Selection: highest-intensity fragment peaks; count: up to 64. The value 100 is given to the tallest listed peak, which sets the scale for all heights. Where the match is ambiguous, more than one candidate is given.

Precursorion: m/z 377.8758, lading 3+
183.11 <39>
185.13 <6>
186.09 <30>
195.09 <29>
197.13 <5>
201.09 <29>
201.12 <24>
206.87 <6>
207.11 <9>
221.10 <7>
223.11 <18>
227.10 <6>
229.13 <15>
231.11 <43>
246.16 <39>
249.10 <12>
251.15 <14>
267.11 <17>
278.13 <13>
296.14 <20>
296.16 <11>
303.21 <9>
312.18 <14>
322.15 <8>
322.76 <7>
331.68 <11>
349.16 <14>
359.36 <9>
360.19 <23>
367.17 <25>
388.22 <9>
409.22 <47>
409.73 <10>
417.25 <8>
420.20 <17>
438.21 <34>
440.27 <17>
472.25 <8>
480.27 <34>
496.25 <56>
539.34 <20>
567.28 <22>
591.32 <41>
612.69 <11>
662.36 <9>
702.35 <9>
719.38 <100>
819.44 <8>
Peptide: IAEVGAGGSKSR
Match confidence: 90%
Calculated mass: 1130.6044 Da; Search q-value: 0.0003; Protein match: Transcriptional regulator protein Pur-beta (PURB, Q96QR8); Observed mass: 1130.606 Da; Stretches of unproven order: I1-A2, G7-R12
Ion assignments: b2+ at 185.13 | y6++ at 296.16 | y7++ at 331.68 | y8++ at 360.19 | y9++ at 409.73 | y6+ at 591.32 | y7+ at 662.36 | y8-NH3+ at 702.35 | y8+ at 719.38

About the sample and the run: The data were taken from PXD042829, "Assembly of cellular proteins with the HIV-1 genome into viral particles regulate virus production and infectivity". Sample from Homo sapiens. Sample conditions: strain: Jurkat Flp-In T-REx; material: GFP-trap immunoprecipitate from cell lysate. For digestion, trypsin was used. The peptides were measured on Q Exactive. Charge deconvolution was applied to those fragments whose charge was readable.